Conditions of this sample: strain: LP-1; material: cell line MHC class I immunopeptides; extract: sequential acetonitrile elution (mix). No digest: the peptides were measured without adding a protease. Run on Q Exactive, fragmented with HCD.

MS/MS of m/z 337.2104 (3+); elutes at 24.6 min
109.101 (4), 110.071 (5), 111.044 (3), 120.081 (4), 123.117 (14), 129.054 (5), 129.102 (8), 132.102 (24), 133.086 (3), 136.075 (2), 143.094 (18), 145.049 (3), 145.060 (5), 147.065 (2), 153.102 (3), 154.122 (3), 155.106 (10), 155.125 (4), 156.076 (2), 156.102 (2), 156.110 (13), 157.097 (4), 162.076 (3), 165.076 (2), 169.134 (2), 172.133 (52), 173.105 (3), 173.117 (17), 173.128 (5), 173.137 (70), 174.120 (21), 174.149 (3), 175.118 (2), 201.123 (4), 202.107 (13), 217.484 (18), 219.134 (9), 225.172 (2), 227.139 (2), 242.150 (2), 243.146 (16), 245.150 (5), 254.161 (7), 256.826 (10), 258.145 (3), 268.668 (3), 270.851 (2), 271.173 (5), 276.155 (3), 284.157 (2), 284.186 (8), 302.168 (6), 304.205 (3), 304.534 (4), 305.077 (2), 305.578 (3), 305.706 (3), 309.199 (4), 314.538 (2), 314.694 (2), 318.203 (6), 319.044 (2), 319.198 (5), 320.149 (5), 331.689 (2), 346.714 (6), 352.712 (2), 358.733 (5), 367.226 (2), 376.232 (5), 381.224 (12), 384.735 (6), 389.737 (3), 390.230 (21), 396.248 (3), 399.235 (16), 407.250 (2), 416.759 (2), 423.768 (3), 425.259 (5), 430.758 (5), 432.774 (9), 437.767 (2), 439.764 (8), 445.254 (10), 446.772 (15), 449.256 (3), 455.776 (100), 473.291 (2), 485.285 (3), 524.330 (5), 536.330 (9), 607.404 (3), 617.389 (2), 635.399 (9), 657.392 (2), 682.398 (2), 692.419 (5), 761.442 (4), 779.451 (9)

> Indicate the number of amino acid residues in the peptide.
It contains 10 residues.

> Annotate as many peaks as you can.
y1 = 132.102; y2 = 219.134; y3 = 276.155; y7 = 657.392; y8^2 = 407.250; y9^2 = 455.776; b6 = 635.399; b6^2 = 318.203; b8^2 = 396.248; b9^2 = 439.764; y2-H2O = 201.123; y3-H2O = 258.145; y9-H2O^2 = 446.772; b5-H2O^2 = 245.150; b6-H2O = 617.389; b6-H2O^2 = 309.199; b7-H2O^2 = 358.733; b9-H2O^2 = 430.758; a2 = 169.134; a6 = 607.404; internal-PRGPK = 536.330

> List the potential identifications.
VPRGPKVGSL (99%)

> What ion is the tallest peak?
m/z 455.776 is labelled y9^2, which refers to the last 9 residues (PRGPKVGSL), charge 2+.

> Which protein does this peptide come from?
Golgin subfamily A member 3 (GOLGA3, Q08378), residues 217 to 226.

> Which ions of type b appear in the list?
b6, b8 and b9.

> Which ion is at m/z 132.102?
At m/z 132.102 the ion is y1, which denotes the last residue (L), charge 1+.